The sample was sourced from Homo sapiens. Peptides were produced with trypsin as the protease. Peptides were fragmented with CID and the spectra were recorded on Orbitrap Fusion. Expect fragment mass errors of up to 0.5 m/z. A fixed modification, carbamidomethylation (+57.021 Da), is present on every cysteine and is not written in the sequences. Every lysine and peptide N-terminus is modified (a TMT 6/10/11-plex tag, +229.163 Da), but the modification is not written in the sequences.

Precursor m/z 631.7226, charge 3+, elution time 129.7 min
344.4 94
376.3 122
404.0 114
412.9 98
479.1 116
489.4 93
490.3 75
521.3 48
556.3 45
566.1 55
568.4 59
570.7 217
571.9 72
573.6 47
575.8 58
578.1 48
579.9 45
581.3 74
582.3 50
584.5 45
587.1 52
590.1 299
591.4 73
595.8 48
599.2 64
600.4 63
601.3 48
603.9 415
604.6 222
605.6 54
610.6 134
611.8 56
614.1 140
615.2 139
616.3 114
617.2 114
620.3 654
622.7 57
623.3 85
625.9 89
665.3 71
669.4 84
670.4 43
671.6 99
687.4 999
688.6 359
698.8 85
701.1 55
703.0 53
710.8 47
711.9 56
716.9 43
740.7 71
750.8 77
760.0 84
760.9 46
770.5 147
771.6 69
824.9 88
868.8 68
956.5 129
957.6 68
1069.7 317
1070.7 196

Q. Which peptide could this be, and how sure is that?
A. QLWIWLHPTLK (confidence 99%)

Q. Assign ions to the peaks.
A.
y1 376.3
y2 489.4
y4 687.4
y4++ 344.4
y5++ 412.9
y9++ 711.9
b4 770.5
b5 956.5
b5++ 479.1
b6 1069.7
b7++ 603.9
y4-H2O 669.4
prec-H2O+++ 625.9
y4-H2O M+1 670.4
y4 M+1 688.6
b4 M+1 771.6
b5 M+1 957.6
b6 M+1 1070.7

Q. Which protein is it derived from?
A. Ribonucleases P/MRP protein subunit POP1 (POP1, Q99575), residues 326 to 336.

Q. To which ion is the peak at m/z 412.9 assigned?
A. Ion: y5++. m/z: 412.9. Corresponds to the last 5 residues (HPTLK), charge 2+.